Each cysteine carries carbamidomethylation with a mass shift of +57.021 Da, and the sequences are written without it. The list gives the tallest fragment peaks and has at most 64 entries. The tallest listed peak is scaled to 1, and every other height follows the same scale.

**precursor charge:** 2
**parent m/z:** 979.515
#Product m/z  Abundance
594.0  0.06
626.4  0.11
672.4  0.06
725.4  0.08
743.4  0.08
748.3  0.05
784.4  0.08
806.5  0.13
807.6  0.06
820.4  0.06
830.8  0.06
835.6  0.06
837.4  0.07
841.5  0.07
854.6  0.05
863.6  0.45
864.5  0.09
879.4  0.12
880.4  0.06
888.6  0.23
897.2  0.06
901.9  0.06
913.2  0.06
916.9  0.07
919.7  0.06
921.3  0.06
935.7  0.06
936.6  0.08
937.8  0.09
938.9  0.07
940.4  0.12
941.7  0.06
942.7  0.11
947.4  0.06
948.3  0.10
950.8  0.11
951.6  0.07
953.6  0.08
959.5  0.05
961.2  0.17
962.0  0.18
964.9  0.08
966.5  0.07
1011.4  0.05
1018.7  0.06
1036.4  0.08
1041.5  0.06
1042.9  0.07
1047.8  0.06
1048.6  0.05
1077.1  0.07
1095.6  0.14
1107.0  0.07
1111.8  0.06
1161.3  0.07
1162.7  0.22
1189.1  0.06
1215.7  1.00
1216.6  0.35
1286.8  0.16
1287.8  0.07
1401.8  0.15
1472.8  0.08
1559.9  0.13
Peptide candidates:
  EAVVSADAPAALGPYSQAIK (fairly high, 90%)
Monoisotopic mass: 1957.0157 Da
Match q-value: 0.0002
Source protein: Uncharacterized protein (KP509_17G069300, A0A8T2SV36)
Protein positions: 78-97
Protein's organism: Ceratopteris richardii
Neutral mass: 1957.015 Da
Matched peaks:
806.5  y7
863.6  y8
1215.7  y12
1286.8  y13
1401.8  y14
1472.8  y15
1559.9  y16
879.4  y18^2
672.4  b7
743.4  b8
1095.6  b12
959.5  y9-NH3
725.4  b8-H2O
807.6  y7 13C
864.5  y8 13C
1216.6  y12 13C
1287.8  y13 13C

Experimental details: Taxonomy: Ceratopteris richardii. Recorded for this sample: run type: fraction series; material: frond extract; extract: native extract, size exclusion chromatography. Enzyme used for proteolysis: trypsin. Instrument = Orbitrap Fusion. Expect fragment mass errors of up to 0.5 m/z.